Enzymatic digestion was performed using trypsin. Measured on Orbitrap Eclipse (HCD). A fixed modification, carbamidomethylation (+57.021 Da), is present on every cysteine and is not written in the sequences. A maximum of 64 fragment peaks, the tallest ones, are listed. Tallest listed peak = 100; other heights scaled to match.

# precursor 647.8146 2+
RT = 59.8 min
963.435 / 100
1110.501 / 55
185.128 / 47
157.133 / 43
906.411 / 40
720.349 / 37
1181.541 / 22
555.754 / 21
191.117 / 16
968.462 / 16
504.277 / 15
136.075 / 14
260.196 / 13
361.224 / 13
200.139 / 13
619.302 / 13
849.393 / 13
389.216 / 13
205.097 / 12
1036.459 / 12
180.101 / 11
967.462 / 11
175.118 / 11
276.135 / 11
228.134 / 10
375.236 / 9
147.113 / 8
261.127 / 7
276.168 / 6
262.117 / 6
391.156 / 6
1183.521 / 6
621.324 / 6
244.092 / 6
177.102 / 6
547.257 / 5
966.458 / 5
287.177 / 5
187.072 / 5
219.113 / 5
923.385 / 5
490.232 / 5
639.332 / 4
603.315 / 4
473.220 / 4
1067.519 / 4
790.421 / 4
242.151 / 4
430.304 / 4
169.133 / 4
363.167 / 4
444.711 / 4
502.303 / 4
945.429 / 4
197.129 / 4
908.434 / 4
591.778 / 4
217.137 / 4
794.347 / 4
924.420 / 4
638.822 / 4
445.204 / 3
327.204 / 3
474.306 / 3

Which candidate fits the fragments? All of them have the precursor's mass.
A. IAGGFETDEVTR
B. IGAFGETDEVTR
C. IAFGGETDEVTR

Candidate C. Compare the matched b and y ions: 12 for A, 11 for B and 14 for C.

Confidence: confident
Fragment annotation:
175.118  y1 +R
276.168  y2 +T
375.236  y3 +V
504.277  y4 +E
619.302  y5 +D
720.349  y6 +T
849.393  y7 +E
906.411  y8 +G
963.435  y9 +G
1110.501  y10 +F
555.754  y10^2
1181.541  y11 +A
185.128  b2 +IA
389.216  b4 +FG
945.429  y9-18
473.220  y9-18^2
157.133  a2
361.224  a4
177.102  int FG-28
187.072  int GE
191.117  int AF-28
205.097  int FG
219.113  int AF
244.092  int GGE
262.117  int FGG
276.135  int AFG